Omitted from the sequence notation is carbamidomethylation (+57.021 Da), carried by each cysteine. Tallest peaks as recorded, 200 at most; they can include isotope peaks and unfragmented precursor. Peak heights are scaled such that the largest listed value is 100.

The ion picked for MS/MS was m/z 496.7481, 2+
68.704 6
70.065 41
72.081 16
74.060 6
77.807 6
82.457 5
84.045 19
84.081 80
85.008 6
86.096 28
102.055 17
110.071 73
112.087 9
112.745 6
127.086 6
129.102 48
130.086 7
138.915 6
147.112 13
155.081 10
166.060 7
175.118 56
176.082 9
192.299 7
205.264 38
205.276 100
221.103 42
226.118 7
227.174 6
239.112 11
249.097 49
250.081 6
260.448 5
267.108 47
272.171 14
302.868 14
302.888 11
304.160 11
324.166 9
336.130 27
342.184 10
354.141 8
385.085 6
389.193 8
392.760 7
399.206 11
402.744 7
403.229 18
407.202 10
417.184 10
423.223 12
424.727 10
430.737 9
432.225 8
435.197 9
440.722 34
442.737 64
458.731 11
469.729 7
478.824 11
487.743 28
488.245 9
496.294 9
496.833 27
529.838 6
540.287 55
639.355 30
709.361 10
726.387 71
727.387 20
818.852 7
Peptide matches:
1) EHSVHVER | 99%
Mods: none
Chemical formula: C41H65N15O14
Calculated monoisotopic mass: 991.4835 Da
Backbone bonds with an ion: 7 of 7
Measured neutral mass: 991.482 Da
Residues the ladder does not order: none
Interpreted peaks: [(110.071, "H immonium"), (726.387, "y6"), (175.118, "y1"), (540.287, "y4"), (249.097, "b2-H2O"), (267.108, "b2"), (639.355, "y5"), (487.743, "precursor-H2O++"), (336.130, "b3-H2O"), (727.387, "y6 M+1"), (84.045, "E-H2O immonium"), (403.229, "y3"), (102.055, "a1"), (72.081, "V immonium"), (423.223, "y7-H2O++"), (304.160, "y2"), (239.112, "a2"), (709.361, "y6-NH3"), (488.245, "precursor-H2O++ M+1"), (112.087, "R-NH3 immonium"), (435.197, "b4-H2O"), (324.166, "internal HSV"), (432.225, "y7++"), (354.141, "b3")]

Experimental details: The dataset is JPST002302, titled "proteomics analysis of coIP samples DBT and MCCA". The analysed material came from Mus musculus. Experimental condition: genotype: wild type; treatment: anti-MCCA antibody pull-down. Digested with trypsin. Instrument: Q Exactive (fragmentation by HCD).